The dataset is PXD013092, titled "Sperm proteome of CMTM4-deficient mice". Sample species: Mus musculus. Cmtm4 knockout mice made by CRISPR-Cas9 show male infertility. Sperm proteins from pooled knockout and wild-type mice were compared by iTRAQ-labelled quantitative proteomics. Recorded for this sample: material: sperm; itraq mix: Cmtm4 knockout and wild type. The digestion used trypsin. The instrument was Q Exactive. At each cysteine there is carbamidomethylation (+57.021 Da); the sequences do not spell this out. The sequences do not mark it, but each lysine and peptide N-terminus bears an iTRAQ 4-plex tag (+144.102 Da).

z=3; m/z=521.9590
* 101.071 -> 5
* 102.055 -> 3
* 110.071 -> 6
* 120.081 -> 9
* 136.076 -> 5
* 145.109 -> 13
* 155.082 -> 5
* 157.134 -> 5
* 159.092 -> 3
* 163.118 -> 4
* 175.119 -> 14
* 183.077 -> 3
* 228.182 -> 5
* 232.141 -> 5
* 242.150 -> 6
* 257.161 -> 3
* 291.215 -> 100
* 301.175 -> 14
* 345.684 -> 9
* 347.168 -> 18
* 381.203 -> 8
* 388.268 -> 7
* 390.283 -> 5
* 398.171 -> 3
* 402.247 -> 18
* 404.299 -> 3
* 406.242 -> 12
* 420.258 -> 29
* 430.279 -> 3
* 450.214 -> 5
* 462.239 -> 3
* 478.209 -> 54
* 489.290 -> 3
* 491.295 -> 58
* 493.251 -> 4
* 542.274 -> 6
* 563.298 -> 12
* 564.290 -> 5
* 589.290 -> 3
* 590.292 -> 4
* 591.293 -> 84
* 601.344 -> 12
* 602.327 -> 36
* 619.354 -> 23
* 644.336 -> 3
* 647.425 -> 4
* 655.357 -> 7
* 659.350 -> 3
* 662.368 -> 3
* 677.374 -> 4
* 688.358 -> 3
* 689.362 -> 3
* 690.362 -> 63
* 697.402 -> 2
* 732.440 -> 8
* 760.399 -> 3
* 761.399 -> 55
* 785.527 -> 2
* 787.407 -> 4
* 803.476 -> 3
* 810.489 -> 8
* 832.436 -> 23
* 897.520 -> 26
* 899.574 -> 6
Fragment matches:
immonium Q 101.071
immonium E 102.055
cleaved tag 145.109
b1 232.141
internal IQ 242.150
y1 291.215
y4-H2O²⁺ 301.175
b2 347.168
y2-H2O 402.247
y2 420.258
a3 450.214
b3 478.209
y3 491.295
a4 563.298
b4 591.293
y4-H2O 601.344
y4-NH3 602.327
y4 619.354
a5 662.368
b5 690.362
y5 732.440
b6 761.399
y6 803.476
b7 832.436
Interpretation: SDMIVAAIQAEK - firm, 99%
PTMs: only the fixed ones; Formula: C62[13C]6H118N16[15N]2O21S; Precursor error: -1.9 ppm; Bonds covered: 11 of 11; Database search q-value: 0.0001; Precursor neutral mass: 1562.855 Da; Peptide ends: one end was not made by the enzyme